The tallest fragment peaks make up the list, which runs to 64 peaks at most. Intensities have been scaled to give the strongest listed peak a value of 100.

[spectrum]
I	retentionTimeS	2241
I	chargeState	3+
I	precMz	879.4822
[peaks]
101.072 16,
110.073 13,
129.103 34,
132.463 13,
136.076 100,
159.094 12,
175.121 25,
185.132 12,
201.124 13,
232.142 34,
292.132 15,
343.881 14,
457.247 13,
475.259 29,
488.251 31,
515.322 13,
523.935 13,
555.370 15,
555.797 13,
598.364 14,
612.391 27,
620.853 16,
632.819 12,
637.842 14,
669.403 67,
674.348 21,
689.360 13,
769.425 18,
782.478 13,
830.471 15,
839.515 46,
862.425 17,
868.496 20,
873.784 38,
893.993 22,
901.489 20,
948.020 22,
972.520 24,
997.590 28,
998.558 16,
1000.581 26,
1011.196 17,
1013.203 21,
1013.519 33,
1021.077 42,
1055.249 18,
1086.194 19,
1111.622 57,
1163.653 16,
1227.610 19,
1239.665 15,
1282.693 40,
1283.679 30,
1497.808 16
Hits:
  AIAFKDLALGYAYQNGTGIGGPLIGR | firm
Modifications: none
Chemical formula: C121H190N32O34
Mass error: +4.8 ppm
Matched intensity: 41%
Bond coverage: 14 of 25
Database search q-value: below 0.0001
Peak identities: 101.07 is Q immonium, 136.08 is Y immonium, 175.12 is y1, 185.13 is b2, 232.14 is y2, 292.13 is int. GYA, 555.37 is y5, 612.39 is y6, 669.40 is y7, 782.48 is y8, 830.47 is b8, 839.52 is y9, 997.59 is y11, 1000.58 is b10, 1111.62 is y12, 1163.65 is b11, 1239.67 is y13

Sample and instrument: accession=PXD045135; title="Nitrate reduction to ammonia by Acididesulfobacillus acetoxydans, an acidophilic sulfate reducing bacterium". The sample was sourced from Acididesulfobacillus acetoxydans. The sample: strain: DSM 29876; material: cells; medium: anoxic basal medium with glycerol and yeast extract; time: mid-exponential phase; treatment: nitrate as electron acceptor (20 mM nitrate). Cleaved with trypsin. MS2 spectra: HCD, acquired on Orbitrap Exploris 480.